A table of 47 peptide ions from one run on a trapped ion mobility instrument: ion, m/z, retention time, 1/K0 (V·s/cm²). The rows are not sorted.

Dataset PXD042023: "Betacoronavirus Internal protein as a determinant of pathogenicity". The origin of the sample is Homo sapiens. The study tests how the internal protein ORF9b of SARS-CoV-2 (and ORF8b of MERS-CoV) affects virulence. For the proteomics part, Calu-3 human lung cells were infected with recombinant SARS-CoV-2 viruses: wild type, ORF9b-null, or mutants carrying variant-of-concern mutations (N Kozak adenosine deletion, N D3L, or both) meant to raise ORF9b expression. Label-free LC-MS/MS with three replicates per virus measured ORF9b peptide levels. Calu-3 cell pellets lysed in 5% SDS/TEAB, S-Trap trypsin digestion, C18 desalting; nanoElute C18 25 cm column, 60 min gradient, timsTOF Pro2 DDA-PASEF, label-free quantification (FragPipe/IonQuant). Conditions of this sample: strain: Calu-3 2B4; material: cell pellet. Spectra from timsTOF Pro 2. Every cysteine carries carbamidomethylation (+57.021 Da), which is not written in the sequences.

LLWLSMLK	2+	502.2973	49.7	0.839
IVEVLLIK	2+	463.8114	40.1	0.817
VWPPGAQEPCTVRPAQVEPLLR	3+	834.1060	40.1	1.020
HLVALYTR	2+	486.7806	20.1	0.829
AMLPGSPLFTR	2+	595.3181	40.4	0.907
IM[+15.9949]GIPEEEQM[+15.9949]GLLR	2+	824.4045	35.8	1.052
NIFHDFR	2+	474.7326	24.7	0.818
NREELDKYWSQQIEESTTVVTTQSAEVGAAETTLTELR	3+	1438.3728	50.1	1.283
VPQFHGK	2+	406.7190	8.3	0.733
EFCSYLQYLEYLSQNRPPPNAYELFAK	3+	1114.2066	53.4	1.137
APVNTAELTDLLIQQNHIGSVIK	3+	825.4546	47.6	1.012
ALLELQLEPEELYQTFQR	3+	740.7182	52.7	0.991
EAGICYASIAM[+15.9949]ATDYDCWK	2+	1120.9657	43.9	1.233
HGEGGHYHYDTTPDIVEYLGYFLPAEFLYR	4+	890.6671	55.5	0.995
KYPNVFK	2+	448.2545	16.3	0.803
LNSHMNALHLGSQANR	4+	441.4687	19.1	0.778
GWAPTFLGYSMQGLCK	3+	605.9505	48.5	0.909
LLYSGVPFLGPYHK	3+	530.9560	42.6	0.879
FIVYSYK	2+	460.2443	28.9	0.790
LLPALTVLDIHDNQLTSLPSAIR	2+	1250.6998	51.5	1.409
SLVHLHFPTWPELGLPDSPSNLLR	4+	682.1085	51.2	0.847
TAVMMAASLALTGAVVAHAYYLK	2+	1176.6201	53.2	1.465
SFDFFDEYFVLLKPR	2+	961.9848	54.7	1.247
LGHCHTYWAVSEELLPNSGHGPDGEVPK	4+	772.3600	36.3	1.008
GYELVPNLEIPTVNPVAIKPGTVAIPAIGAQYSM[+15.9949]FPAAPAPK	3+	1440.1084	53.5	1.346
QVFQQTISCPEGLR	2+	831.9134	33.5	1.044
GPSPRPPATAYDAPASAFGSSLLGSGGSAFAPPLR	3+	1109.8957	47.1	1.139
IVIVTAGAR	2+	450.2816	24.3	0.795
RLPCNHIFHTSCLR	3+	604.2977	19.2	0.861
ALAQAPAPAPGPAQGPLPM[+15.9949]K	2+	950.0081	30.0	1.125
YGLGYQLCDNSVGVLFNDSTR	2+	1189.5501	47.6	1.255
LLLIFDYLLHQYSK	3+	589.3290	54.7	0.902
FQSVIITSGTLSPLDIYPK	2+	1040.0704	50.0	1.219
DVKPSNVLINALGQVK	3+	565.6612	42.7	0.889
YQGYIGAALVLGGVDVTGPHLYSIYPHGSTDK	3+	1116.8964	48.5	1.225
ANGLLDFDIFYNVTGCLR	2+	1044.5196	55.6	1.212
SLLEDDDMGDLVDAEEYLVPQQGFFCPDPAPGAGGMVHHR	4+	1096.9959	52.4	1.132
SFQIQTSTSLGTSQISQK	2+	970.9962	34.7	1.141
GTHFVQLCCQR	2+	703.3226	19.1	0.950
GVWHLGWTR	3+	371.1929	32.7	0.720
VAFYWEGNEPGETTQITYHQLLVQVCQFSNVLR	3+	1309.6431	54.8	1.213
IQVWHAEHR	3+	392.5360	12.8	0.717
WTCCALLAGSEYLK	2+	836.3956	42.6	1.076
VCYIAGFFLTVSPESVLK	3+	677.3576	54.6	0.957
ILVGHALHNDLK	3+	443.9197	19.3	0.804
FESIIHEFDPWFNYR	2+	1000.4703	50.3	1.165
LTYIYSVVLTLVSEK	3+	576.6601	56.0	0.878